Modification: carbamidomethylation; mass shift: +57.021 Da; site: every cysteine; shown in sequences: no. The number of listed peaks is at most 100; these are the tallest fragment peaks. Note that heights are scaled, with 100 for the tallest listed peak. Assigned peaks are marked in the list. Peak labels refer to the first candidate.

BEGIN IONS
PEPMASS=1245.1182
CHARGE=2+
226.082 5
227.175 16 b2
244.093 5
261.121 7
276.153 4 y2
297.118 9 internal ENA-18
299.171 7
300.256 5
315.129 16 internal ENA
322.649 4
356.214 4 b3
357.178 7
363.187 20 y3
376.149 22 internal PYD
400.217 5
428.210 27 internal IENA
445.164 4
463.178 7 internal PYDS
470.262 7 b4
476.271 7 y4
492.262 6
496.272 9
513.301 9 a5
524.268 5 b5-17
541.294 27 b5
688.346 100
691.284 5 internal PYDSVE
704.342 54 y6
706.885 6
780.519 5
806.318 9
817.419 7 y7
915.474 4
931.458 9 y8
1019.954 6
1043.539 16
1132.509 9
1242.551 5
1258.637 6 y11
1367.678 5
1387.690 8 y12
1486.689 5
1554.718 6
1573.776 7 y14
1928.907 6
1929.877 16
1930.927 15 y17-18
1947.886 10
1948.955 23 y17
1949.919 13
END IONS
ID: IIENAPYDSVEDVLNIP[+15.9949]DLSEK
ID confidence: 0.70
Precursor neutral mass: 2488.222 Da

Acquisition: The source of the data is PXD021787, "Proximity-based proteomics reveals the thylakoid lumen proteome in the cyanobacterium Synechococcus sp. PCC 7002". Organisms in this study: Synechococcus sp. and Picosynechococcus sp. PCC 7002. Experimental condition: strain: PCC 7002; material: cells; medium: A+ medium, 37 °C, continuous light; treatment: biotin-phenol 2.5 mM 30 min then H2O2 10 mM 1 min (APEX2 labelling); extract: streptavidin enrichment of biotinylated proteins, on-bead trypsin digest. The protease used was trypsin. Measurements were performed with Q Exactive HF-X as the instrument. The peak lists were processed by MaxQuant, which moves fragments of known charge to their 1+ m/z.